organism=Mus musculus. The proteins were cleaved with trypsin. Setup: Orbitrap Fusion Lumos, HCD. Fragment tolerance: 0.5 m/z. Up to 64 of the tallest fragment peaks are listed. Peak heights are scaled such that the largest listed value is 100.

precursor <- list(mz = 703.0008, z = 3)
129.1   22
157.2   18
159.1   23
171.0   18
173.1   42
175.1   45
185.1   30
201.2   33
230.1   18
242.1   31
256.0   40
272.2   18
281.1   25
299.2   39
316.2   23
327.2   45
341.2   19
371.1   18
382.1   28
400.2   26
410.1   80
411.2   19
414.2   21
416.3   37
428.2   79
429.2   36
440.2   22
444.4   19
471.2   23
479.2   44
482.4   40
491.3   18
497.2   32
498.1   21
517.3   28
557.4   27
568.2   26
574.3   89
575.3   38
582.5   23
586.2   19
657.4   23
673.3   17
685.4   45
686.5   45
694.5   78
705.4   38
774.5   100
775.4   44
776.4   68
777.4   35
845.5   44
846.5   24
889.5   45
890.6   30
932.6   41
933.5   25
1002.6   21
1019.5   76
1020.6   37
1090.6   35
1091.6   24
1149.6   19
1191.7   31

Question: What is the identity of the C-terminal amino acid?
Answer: Arginine, written R.

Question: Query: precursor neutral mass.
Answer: Taking the proton mass 1.00728 off the m/z and then multiplying by 3 gives 2105.981 Da.

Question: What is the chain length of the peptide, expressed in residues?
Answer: A total of 23 residues.

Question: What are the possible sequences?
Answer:
1. [-17.0265]-QGSATSAASATTASSAAEGTLQR, probability 99%

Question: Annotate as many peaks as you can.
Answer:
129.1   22 ?
157.2   18 y1-H2O
159.1   23 ?
171.0   18 ?
173.1   42 ?
175.1   45 y1
185.1   30 ?
201.2   33 ?
230.1   18 ?
242.1   31 ?
256.0   40 b3
272.2   18 ?
281.1   25 ?
299.2   39 ?
316.2   23 ?
327.2   45 b4
341.2   19 ?
371.1   18 ?
382.1   28 ?
400.2   26 a5
410.1   80 ?
411.2   19 ?
414.2   21 ?
416.3   37 y3
428.2   79 b5
429.2   36 ?
440.2   22 ?
444.4   19 ?
471.2   23 ?
479.2   44 ?
482.4   40 ?
491.3   18 ?
497.2   32 b6-H2O
498.1   21 ?
517.3   28 y4
557.4   27 y5-NH3
568.2   26 b7-H2O
574.3   89 y5
575.3   38 y5 13C
582.5   23 ?
586.2   19 b7
657.4   23 b8
673.3   17 y14-H2O^2
685.4   45 ?
686.5   45 ?
694.5   78 ?
705.4   38 ?
774.5   100 y7
775.4   44 y7 13C
776.4   68 ?
777.4   35 ?
845.5   44 y8
846.5   24 ?
889.5   45 ?
890.6   30 ?
932.6   41 y9
933.5   25 y9 13C
1002.6   21 ?
1019.5   76 y10
1020.6   37 y10 13C
1090.6   35 y11
1091.6   24 y11 13C
1149.6   19 ?
1191.7   31 y12

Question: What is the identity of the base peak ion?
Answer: The m/z 774.5 peak is y7, meaning the last 7 residues (AEGTLQR), charge 1+.

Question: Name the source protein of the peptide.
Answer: Dual specificity protein phosphatase 15 (Dusp15, Q8R4V2), residues 177 to 199.